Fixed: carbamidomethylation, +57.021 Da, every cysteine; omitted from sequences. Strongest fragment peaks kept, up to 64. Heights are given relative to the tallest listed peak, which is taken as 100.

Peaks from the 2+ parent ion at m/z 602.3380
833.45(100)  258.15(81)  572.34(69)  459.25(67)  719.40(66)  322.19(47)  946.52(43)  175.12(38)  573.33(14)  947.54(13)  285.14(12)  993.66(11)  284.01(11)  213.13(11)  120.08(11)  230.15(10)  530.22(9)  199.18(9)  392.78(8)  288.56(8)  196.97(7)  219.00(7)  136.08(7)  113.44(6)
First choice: SGIINFIHFR (0.99)
Chemical formula: C57H86N16O13 | Mass error: +4.5 ppm | Share of listed intensity explained: 82% | Bonds covered: 7 of 9 | Protein match: Kinetochore protein Nuf2 (NUF2, Q9BZD4)
Fragment ions: 120.08 = imm. F, 175.12 = y1+, 230.15 = a3+, 258.15 = b3+, 285.14 = int HF, 322.19 = y2+, 459.25 = y3+, 572.34 = y4+, 719.40 = y5+, 833.45 = y6+, 946.52 = y7+

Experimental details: The sample derives from Homo sapiens. Fragment ions were generated by HCD.